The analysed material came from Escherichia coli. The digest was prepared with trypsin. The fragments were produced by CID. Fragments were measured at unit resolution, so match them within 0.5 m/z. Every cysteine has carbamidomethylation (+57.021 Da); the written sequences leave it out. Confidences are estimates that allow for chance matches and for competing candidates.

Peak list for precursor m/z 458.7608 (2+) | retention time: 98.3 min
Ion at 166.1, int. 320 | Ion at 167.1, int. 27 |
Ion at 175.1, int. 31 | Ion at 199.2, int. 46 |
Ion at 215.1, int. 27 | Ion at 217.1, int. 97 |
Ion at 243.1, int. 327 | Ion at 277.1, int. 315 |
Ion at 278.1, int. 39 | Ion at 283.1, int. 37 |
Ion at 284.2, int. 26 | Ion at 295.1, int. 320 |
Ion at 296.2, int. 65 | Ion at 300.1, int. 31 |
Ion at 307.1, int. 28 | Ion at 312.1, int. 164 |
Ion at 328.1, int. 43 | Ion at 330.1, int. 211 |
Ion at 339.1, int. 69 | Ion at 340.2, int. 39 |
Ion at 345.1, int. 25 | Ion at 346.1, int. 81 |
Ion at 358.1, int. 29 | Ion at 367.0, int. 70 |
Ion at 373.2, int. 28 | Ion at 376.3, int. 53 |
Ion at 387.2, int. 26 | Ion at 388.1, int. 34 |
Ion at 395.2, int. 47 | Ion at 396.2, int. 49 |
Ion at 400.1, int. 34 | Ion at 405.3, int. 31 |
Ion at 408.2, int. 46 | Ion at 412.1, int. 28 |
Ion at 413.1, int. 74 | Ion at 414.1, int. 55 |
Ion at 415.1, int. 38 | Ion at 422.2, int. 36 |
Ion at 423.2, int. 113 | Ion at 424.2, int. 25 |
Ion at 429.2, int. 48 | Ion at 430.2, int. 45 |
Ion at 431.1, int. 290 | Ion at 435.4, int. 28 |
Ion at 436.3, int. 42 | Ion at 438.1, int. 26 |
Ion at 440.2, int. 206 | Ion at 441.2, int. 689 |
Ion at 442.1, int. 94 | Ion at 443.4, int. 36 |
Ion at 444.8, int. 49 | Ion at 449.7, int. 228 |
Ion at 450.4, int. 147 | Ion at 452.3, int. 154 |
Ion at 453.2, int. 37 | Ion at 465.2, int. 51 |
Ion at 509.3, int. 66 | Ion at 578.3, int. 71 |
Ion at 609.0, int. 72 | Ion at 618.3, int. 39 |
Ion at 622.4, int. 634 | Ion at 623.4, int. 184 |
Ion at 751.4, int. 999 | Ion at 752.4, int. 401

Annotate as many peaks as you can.
166.1  y1
277.1  y2-18
295.1  y2
339.1  b3
408.2  y3
449.7  precursor-18^2
452.3  b4
453.2  b4 M+1
465.2  y4
509.3  b5
578.3  y5
622.4  b6
623.4  b6 M+1
751.4  b7
752.4  b7 M+1

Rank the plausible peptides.
LPQLGIEF
Assignment confidence: firm, 99%

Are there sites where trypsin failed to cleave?
No, none.